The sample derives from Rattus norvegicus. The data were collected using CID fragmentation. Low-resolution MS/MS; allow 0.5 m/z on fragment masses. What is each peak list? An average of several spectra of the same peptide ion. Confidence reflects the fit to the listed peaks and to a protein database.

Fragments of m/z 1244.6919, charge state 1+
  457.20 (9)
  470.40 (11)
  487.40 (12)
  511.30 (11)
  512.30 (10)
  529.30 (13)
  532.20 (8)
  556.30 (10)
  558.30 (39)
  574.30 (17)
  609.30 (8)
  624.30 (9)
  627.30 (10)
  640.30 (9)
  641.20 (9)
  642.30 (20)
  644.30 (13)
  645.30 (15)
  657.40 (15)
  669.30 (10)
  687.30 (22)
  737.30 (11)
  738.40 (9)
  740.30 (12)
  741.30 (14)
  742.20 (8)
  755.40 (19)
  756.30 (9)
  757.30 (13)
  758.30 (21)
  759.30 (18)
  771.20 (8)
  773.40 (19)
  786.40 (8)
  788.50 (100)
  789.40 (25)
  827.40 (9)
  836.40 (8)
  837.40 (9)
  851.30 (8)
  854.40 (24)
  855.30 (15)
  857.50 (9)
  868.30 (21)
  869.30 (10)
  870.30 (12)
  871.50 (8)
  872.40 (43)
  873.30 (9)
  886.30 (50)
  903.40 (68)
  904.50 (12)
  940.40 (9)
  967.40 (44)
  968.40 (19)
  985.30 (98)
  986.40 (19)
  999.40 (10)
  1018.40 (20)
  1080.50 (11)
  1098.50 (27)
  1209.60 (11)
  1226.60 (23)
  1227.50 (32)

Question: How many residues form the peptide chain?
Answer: It has 11 residues.

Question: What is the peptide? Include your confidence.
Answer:
1) LIDDMVAQVLK (confidence 99%)

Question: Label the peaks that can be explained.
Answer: 788.50 y7, 985.30 b9, 903.40 y8, 886.30 b8, 967.40 b9-18, 558.30 y5, 1227.50 prec-17, 1098.50 b10, 789.40 y7 M+1, 1226.60 prec-18, 687.30 b6, 868.30 b8-18, 758.30 b7, 1018.40 y9, 968.40 b9-18 M+1, 986.40 b9 M+1, 657.40 y6, 740.30 b7-18, 904.50 y8 M+1, 1080.50 b10-18, 669.30 b6-18, 869.30 b8-18 M+1, 457.20 b4

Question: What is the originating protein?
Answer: Isocitrate dehydrogenase [NADP], mitochondrial (Idh2, P56574), residues 289 to 299.

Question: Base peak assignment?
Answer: The signal at m/z 788.50 corresponds to y7, namely the last 7 residues (MVAQVLK), charge 1+.

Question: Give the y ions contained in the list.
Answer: y5, y6, y7, y8 and y9.

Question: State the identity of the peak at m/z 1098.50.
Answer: The ion b10 gives the peak at m/z 1098.50; it corresponds to the first 10 residues (LIDDMVAQVL), charge 1+.